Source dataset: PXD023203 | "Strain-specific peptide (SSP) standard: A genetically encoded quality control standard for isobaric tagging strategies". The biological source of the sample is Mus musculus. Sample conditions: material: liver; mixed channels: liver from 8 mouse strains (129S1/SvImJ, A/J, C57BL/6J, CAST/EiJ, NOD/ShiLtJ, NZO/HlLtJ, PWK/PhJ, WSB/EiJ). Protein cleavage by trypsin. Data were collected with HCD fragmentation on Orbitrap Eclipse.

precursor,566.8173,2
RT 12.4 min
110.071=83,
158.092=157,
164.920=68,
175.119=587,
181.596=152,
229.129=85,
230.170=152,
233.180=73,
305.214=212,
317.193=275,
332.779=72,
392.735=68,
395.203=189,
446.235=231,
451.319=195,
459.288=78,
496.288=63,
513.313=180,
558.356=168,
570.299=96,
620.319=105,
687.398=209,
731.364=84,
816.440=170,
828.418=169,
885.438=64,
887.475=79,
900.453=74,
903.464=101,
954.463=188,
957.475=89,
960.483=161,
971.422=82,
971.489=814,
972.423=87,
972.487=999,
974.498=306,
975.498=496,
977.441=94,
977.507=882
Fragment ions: 158.092 y1-NH3, 175.119 y1, 229.129 y2-NH3, 305.214 whole tag, 317.193 y3, 446.235 y4, 459.288 b2, 558.356 b3, 687.398 b4, 731.364 y7, 816.440 b5, 887.475 b6
Ranking:
- [TMTpro]-PGVEEAAR (prob. 0.99)
Modifications: a TMTpro tag on the N-terminus | Chemical formula: C42[13C]7H82N12[15N]2O16 | Error: -0.7 ppm | Matched intensity: 28% | Protein's organism: Mus musculus | Observed mass: 1131.620 Da | Residues whose order the peaks leave open: none